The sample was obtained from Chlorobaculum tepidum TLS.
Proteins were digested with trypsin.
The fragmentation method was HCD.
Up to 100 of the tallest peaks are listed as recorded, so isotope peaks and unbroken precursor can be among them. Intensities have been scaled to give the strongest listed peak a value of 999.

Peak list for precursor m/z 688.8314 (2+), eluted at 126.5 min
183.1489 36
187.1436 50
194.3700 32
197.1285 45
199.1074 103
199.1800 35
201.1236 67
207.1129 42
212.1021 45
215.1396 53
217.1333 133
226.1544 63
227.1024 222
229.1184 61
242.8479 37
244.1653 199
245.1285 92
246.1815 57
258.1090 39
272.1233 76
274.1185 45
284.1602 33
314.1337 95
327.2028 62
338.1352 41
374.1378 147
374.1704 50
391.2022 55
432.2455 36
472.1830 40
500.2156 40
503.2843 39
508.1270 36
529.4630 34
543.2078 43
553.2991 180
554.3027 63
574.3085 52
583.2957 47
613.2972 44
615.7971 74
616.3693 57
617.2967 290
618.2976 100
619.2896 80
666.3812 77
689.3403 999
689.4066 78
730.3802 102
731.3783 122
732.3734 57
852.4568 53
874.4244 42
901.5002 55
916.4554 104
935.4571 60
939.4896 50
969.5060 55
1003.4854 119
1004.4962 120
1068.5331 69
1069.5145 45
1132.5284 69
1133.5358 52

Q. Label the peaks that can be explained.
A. 217.13 (a2+); 226.15 (y2-H2O+); 244.17 (y2+); 245.13 (b2+); 314.13 (internal PES); 327.20 (y3-CH4SO+); 374.14 (internal PEM(ox)); 374.17 (b3+); 391.20 (y3+); 500.22 (internal PESW); 553.30 (y5-CH4SO+); 554.30 (y5-CH4SO+ iso1); 613.30 (internal PESWL); 617.30 (y5+); 618.30 (y5+ iso1); 666.38 (y6-CH4SO+); 730.38 (y6+); 852.46 (y7-CH4SO+); 916.46 (y7+); 939.49 (y8-CH4SO+); 1003.49 (y8+); 1004.50 (y8+ iso1); 1068.53 (y9-CH4SO+); 1132.53 (y9+); 1133.54 (y9+ iso1)

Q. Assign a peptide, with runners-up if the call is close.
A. FPESWLPEM(ox)PK
Certainty: almost certain
Close rivals: none

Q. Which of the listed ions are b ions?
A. b2 and b3.

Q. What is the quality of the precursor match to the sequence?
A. Calculated m/z 688.8314 implies an error of 0.0 ppm.